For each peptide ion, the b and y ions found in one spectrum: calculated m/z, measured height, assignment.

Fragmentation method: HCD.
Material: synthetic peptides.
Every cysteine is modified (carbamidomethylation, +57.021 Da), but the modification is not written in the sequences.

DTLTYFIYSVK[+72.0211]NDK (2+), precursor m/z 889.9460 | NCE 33
147.113, Intensität 332 = y1
217.082, Intensität 349 = b2
262.140, Intensität 120 = y2
330.166, Intensität 137 = b3
376.183, Intensität 421 = y3
431.214, Intensität 256 = b4
576.299, Intensität 764 = y4
594.277, Intensität 53 = b5
675.367, Intensität 310 = y5
741.345, Intensität 55 = b6
762.399, Intensität 717 = y6
925.463, Intensität 999 = y7
1038.547, Intensität 530 = y8
1185.615, Intensität 733 = y9
1348.678, Intensität 320 = y10
1449.726, Intensität 158 = y11

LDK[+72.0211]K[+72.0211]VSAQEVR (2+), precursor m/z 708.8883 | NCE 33
175.119, Intensität 185 = y1
229.118, Intensität 58 = b2
274.187, Intensität 146 = y2
403.230, Intensität 64 = y3
429.234, Intensität 354 = b3
494.775, Intensität 16 = y8(2+)
531.289, Intensität 78 = y4
594.833, Intensität 92 = y9(2+)
602.326, Intensität 139 = y5
629.350, Intensität 91 = b4
689.358, Intensität 942 = y6
728.419, Intensität 26 = b5
788.426, Intensität 999 = y7
815.451, Intensität 8 = b6
988.542, Intensität 564 = y8
1188.658, Intensität 102 = y9
1303.685, Intensität 82 = y10

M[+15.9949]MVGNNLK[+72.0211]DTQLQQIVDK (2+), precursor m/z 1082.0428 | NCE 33
147.113, Intensität 751 = y1
262.140, Intensität 818 = y2
279.083, Intensität 853 = b2
361.208, Intensität 638 = y3
378.152, Intensität 999 = b3
435.173, Intensität 63 = b4
474.292, Intensität 380 = y4
549.216, Intensität 102 = b5
602.351, Intensität 360 = y5
730.409, Intensität 197 = y6
776.343, Intensität 170 = b7
843.493, Intensität 284 = y7
971.552, Intensität 101 = y8
1072.600, Intensität 376 = y9
1187.627, Intensität 523 = y10
1387.743, Intensität 414 = y11

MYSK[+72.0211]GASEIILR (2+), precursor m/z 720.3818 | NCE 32
175.119, Intensität 282 = y1
288.203, Intensität 86 = y2
295.111, Intensität 303 = b2
382.143, Intensität 150 = b3
399.179, Intensität 39 = b7(2+)
401.287, Intensität 62 = y3
514.371, Intensität 122 = y4
520.242, Intensität 5 = b9(2+)
529.814, Intensität 46 = y9(2+)
573.330, Intensität 103 = y10(2+)
582.259, Intensität 27 = b4
633.326, Intensität 4 = b11(2+)
639.281, Intensität 6 = b5
643.414, Intensität 121 = y5
654.862, Intensität 13 = y11(2+)
730.446, Intensität 203 = y6
801.483, Intensität 190 = y7
858.504, Intensität 999 = y8
1039.476, Intensität 5 = b9
1058.620, Intensität 206 = y9
1145.652, Intensität 557 = y10
1308.716, Intensität 103 = y11

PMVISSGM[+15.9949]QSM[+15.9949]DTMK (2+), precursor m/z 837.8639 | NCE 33
147.113, Intensität 84 = y1
229.101, Intensität 999 = b2
328.169, Intensität 868 = b3
1060.411, Intensität 94 = y9
1147.443, Intensität 120 = y10
1347.559, Intensität 119 = y12

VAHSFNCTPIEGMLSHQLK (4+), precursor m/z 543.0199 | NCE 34
147.113, Intensität 201 = y1
171.113, Intensität 97 = b2
260.197, Intensität 116 = y2
263.161, Intensität 42 = y4(2+)
306.677, Intensität 49 = y5(2+)
308.172, Intensität 263 = b3
328.661, Intensität 94 = b6(2+)
363.219, Intensität 36 = y6(2+)
388.255, Intensität 118 = y3
395.204, Intensität 130 = b4
408.677, Intensität 90 = b7(2+)
418.229, Intensität 235 = y11(3+)
428.739, Intensität 23 = y7(2+)
457.250, Intensität 159 = y8(2+)
459.200, Intensität 36 = b8(2+)
521.771, Intensität 251 = y9(2+)
525.314, Intensität 232 = y4
542.272, Intensität 100 = b5
578.313, Intensität 216 = y10(2+)
612.346, Intensität 426 = y5
626.840, Intensität 939 = y11(2+)
656.315, Intensität 494 = b6
677.363, Intensität 55 = y12(2+)
725.430, Intensität 313 = y6
816.346, Intensität 215 = b7
856.471, Intensität 111 = y7
913.492, Intensität 586 = y8
917.393, Intensität 51 = b8
1042.535, Intensität 999 = y9
1155.619, Intensität 200 = y10

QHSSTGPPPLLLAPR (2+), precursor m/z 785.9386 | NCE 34
175.119, Intensität 203 = y1
266.125, Intensität 245 = b2
272.172, Intensität 181 = y2
343.209, Intensität 183 = y3
353.157, Intensität 92 = b3
438.787, Intensität 45 = y8(2+)
456.293, Intensität 102 = y4
569.377, Intensität 81 = y5
721.909, Intensität 102 = y14(2+)
779.514, Intensität 137 = y7
876.567, Intensität 264 = y8
973.619, Intensität 938 = y9
1030.641, Intensität 964 = y10
1131.688, Intensität 395 = y11
1218.720, Intensität 488 = y12
1305.753, Intensität 999 = y13

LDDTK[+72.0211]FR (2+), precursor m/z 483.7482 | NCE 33
175.119, Intensität 167 = y1
229.118, Intensität 167 = b2
312.179, Intensität 9 = y4(2+)
322.187, Intensität 160 = y2
344.145, Intensität 37 = b3
445.193, Intensität 10 = b4
522.303, Intensität 183 = y3
623.351, Intensität 473 = y4
738.378, Intensität 789 = y5
853.405, Intensität 999 = y6

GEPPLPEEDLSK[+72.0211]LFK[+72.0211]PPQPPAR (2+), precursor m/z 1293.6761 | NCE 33
175.119, Intensität 163 = y1
284.124, Intensität 48 = b3
381.177, Intensität 39 = b4
440.262, Intensität 206 = y4
494.261, Intensität 40 = b5
665.373, Intensität 78 = y6
762.426, Intensität 999 = y7
962.542, Intensität 148 = y8
1109.610, Intensität 193 = y9
1200.644, Intensität 257 = y20(2+)
1222.694, Intensität 174 = y10
1422.810, Intensität 80 = y11
1509.842, Intensität 82 = y12
1622.927, Intensität 52 = y13
1737.953, Intensität 46 = y14